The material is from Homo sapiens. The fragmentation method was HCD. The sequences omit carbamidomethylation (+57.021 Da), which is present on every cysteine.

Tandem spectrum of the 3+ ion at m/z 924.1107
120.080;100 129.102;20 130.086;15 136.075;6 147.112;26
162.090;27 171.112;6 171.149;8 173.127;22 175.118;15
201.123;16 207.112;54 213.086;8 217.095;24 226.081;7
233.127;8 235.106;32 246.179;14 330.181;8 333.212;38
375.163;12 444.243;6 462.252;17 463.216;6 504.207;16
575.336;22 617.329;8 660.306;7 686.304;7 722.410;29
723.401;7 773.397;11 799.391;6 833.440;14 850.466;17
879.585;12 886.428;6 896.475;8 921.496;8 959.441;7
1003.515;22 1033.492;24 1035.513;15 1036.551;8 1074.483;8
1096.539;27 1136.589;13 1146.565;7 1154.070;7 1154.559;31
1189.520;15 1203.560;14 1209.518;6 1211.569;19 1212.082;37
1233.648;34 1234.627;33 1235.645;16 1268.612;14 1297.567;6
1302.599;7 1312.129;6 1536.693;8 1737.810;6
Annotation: 147.112 = y1 +K; 246.179 = y2 +V; 333.212 = y3 +S; 462.252 = y4 +E; 575.336 = y5 +L; 722.410 = y6 +F; 850.466 = y7 +Q; 921.496 = y8 +A; 1136.589 = y10 +TN; 1233.648 = y11 +P; 617.329 = y11^2; 1003.515 = y17^2; 1096.539 = y19^2 +GE; 1154.070 = y20^2 +D; 1211.569 = y21^2 +D; 235.106 = b2 +FS; 463.216 = b4 +LD; 1033.492 = b9; 1536.693 = b13; 1154.559 = b20^2; 1312.129 = b23^2 +ESV; 129.102 = y1-18; 130.086 = y1-17; 444.243 = y4-18; 833.440 = y7-17; 217.095 = b2-18; 330.181 = b3-18; 207.112 = a2; 173.127 = int(SL-28); 201.123 = int(SL); 375.163 = int(PYN); 504.207 = int(PYNE); 120.080 = immonium F; 136.075 = immonium Y
First choice: FSLDDGELRPYNEPTNAQFLESVK selected as M+1 [fairly confident, 90%]
Mods: none; Calculated monoisotopic mass: 2768.3293 Da; Share of listed intensity explained: 68%; Backbone bonds with an ion: 16 of 23; From protein: UBX domain-containing protein 2B (UBXN2B, Q14CS0); Location: 153-176; Neutral mass: 2769.310 Da (M+1 peak); Stretches of unproven order: F1-S2, G6-E7, L8-R9, P10-E13, T15-N16